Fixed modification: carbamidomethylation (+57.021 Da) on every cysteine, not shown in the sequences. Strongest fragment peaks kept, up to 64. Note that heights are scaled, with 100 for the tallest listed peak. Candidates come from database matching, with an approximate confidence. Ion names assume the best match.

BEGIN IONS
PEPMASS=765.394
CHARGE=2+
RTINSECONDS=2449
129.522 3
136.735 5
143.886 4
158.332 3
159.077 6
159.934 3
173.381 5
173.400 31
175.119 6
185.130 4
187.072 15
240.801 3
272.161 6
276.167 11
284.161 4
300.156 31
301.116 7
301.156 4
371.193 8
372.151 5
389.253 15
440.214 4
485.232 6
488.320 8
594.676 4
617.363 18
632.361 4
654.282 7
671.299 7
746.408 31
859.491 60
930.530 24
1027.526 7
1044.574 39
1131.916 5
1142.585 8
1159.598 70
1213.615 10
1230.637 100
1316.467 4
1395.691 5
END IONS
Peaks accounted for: 175.119 (y1), 276.167 (y2), 389.253 (y3), 488.320 (y4), 617.363 (y5), 746.408 (y6), 859.491 (y7), 930.530 (y8), 1044.574 (y9), 1159.598 (y10), 1230.637 (y11), 187.072 (b2), 300.156 (b3), 371.193 (b4), 671.299 (b7), 1213.615 (y11-NH3), 159.077 (a2), 272.161 (a3), 185.130 (int(AI)), 301.116 (int(ADN)), 372.151 (int(ADNA))
Best hit: DAIADNALQ(deam)Q(deam)VLTR
Probability: 99%
Also possible: n/a
Modified residues: deamidation on Q9 and deamidation on Q10
Calculated monoisotopic mass: 1528.7733 Da
Explained intensity: 80%
Cleavages seen: 12 of 13
Protein match: Isocitrate dehydrogenase [NADP] (icd2, A0A0D8FUQ2)
Protein positions: 259-272
Taxon: Ferrimicrobium acidiphilum
Residues the ladder does not order: D1-A2

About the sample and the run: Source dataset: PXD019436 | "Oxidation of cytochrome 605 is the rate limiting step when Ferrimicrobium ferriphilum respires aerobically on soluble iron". The sample was sourced from Ferrimicrobium acidiphilum DSM 19497. Proteolysis: trypsin. Mass spectrometer: Orbitrap Fusion. Fragmentation method: HCD.